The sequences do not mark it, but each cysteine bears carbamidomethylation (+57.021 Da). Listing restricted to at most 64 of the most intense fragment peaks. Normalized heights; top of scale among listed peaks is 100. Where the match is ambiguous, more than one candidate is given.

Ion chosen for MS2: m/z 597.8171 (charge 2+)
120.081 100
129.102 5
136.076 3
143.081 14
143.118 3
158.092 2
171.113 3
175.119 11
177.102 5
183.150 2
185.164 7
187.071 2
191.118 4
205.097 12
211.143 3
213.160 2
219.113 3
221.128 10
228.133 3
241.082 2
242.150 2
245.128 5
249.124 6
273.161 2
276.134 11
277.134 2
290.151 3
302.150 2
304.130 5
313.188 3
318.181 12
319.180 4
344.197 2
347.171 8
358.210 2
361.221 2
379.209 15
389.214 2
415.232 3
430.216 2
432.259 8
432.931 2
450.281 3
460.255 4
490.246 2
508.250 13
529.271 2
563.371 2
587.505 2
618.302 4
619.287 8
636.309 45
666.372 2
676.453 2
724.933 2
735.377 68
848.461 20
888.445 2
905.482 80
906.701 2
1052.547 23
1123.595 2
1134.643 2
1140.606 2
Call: AAFGLVQEGFR
Assignment confidence: confident, 99%
Formula: C55H83N15O15
Monoisotopic mass: 1193.6193 Da
Share of listed intensity explained: 84%
Cleavages seen: 9 of 10
Precursor neutral mass: 1193.620 Da
Order not fixed by the main ion series: G9-F10
Assigned peaks: imm F 120.081, b2 143.081, int. GL-CO 143.118, y1-NH3 158.092, int. GL 171.113, y1 175.119, int. FG-CO 177.102, int. LV-CO 185.164, int. EG 187.071, int. AF-CO 191.118, int. FG 205.097, int. LV 213.160, int. AF 219.113, int. VQ 228.133, int. AFG 276.134, b3 290.151, int. FGL 318.181, b4 347.171, y3 379.209, a5 432.259, b5 460.255, y4 508.250, y5-H2O 618.302, y5-NH3 619.287, y5 636.309, y6 735.377, y7 848.461, y8 905.482, y9 1052.547, y10 1123.595

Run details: Cleaved with trypsin. The peptides were measured on Q Exactive HF.